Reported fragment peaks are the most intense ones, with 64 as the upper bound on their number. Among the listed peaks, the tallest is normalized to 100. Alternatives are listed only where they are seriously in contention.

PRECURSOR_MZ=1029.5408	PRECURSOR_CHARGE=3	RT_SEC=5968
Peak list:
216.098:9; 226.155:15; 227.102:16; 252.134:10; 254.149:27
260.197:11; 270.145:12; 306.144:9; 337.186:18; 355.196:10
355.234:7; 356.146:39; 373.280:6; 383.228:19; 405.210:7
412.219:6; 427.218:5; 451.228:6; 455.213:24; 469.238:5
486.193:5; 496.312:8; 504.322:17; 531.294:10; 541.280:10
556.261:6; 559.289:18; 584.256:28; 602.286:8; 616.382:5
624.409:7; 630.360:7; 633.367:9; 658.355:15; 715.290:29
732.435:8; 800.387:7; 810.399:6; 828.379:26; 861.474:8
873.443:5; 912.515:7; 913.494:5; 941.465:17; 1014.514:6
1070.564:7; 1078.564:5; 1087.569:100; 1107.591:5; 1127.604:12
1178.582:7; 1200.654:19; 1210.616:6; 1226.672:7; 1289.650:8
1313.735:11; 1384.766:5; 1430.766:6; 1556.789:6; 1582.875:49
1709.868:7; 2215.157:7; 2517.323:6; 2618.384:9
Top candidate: NTPGVTGFVGSAGSGSKPTALLPEEVEMILK
ID confidence: confident, 99%
Lower-ranked matches: nothing close
Modifications: none
Chemical formula: C136H224N34O45S
Monoisotopic mass: 3085.6006 Da
Precursor error: +0.0 ppm
Matched intensity: 62%
Bonds covered: 15 of 30
From protein: Transcription termination/antitermination protein NusG (nusG, A0A0B6ASN2)
Protein positions: 81-111
Species: Priestia megaterium
Observed mass: 3085.601 Da
Fragment ions: b2 (216.098), int. PTA-H2O (252.134), int. PGV (254.149), y2 (260.197), int. PTA (270.145), int. TGF (306.144), int. TPGV (355.196), int. PEE (356.146), y3 (373.280), int. PTAL (383.228), int. VTGF (405.210), int. PGVTG (412.219), b5-H2O (451.228), int. PEEV (455.213), b5 (469.238), int. PTALL (496.312), y4 (504.322), int. PGVTGF (559.289), int. PEEVE (584.256), y5 (633.367), y6 (732.435), y7 (861.474), b9 (873.443), y9 (1087.569), y22(2+) (1107.591), y10 (1200.654), y11 (1313.735), y12 (1384.766), y14 (1582.875), y25 (2517.323), y26 (2618.384)

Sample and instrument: The sample under study is from Priestia megaterium NBRC 15308 = ATCC 14581. The sample: strain: NBRC 15308 (ATCC 14581). Digestion was done with trypsin. Source instrument: Q Exactive.